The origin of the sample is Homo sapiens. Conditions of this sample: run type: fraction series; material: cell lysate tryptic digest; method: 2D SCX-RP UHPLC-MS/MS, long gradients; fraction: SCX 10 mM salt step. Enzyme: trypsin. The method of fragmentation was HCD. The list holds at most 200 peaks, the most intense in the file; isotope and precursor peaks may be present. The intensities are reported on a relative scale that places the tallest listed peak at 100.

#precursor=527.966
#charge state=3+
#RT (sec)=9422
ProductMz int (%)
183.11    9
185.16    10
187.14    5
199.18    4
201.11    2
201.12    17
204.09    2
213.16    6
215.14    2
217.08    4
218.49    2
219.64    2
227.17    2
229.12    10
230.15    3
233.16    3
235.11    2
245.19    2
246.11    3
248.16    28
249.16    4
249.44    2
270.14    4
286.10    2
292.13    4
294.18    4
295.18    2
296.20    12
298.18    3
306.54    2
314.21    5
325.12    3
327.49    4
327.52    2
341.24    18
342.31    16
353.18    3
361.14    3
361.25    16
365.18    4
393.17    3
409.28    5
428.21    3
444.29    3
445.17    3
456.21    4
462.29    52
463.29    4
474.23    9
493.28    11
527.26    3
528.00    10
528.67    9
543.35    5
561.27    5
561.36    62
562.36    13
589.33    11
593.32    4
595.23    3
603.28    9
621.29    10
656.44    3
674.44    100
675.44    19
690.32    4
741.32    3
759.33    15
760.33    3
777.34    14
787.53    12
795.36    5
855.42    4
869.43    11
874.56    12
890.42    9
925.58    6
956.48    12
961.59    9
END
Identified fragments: 248.16: y2 +TK, 361.25: y3 +L, 462.29: y4 +T, 561.36: y5 +V, 674.44: y6 +L, 787.53: y7 +I, 874.56: y8 +S, 961.59: y9 +S, 229.12: b2 +LD, 621.29: b6, 795.36: b8 +SS, 230.15: y2-18, 444.29: y4-18, 543.35: y5-18, 656.44: y6-18, 456.21: b5-18, 603.28: b6-18, 690.32: b7-18, 777.34: b8-18, 890.42: b9-18, 201.12: a2, 185.16: int(LV-28), 187.14: int(TL-28), 199.18: int(IL-28), 213.16: int(LV), 215.14: int(TL), 217.08: int(DT), 227.17: int(IL), 235.11: int(FS), 246.11: int(TSG), 292.13: int(SGF), 296.20: int(SIL-18), 314.21: int(SIL), 249.16: y2+i, 463.29: y4+i, 562.36: y5+i, 675.44: y6+i
Top candidate: LDTSGFSSILVTLTK
Estimated probability: 0.99
Competing matches: none found
Elemental formula: C71H120N16O24
Matched intensity: 68%
Bonds covered: 9 of 14
Source protein: BLOC-2 complex member HPS3 (HPS3, Q969F9)
Location: 666-680